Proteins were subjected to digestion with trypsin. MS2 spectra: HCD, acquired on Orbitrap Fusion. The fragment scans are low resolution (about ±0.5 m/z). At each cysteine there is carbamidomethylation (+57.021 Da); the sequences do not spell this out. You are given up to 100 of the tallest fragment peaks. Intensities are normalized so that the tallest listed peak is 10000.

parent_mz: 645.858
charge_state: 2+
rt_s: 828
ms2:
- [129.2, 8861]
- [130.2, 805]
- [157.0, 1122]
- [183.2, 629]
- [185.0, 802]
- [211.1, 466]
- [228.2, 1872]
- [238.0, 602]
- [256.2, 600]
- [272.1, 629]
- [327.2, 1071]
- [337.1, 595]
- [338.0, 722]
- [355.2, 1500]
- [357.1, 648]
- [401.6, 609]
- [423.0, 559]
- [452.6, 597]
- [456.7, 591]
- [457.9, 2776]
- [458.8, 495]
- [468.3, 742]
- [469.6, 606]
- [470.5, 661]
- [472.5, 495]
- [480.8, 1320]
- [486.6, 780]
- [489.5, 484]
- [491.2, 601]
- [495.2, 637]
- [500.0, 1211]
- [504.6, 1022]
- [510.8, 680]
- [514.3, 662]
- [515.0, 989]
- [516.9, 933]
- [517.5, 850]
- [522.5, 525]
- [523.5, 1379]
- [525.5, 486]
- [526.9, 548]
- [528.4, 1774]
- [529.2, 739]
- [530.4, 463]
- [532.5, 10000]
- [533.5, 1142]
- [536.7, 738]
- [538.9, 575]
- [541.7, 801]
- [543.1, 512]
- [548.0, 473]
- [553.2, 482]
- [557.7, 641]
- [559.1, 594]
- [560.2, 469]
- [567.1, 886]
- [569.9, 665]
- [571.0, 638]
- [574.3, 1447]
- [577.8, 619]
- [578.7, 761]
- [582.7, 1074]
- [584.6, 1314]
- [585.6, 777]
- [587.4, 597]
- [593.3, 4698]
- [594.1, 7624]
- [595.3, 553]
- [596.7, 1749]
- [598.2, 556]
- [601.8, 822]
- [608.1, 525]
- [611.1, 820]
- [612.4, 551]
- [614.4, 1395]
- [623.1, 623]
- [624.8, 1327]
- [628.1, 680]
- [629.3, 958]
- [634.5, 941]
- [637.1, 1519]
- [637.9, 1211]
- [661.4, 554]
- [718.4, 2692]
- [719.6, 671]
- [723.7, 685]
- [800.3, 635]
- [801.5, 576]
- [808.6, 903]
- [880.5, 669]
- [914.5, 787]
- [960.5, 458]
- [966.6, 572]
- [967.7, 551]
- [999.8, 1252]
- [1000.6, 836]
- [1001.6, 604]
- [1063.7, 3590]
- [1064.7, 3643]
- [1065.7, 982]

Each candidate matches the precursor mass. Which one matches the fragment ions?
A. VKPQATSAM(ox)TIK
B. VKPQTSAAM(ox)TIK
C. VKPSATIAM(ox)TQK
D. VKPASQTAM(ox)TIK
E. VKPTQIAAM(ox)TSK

Option C: VKPSATIAM(ox)TQK. Tally of matched b and y ions: 6 for A, 6 for B, 10 for C, 8 for D and 8 for E.

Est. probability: 0.98
Peak annotations:
- 523.5: y4
- 808.6: y7 +TIA
- 966.6: y9 +SA
- 1063.7: y10 +P
- 532.5: y10²⁺
- 596.7: y11²⁺ +K
- 228.2: b2 +VK
- 584.6: b6
- 129.2: y1-H2O
- 999.8: b10-NH3
- 637.1: parent-H2O²⁺
- 1000.6: b10-NH3+i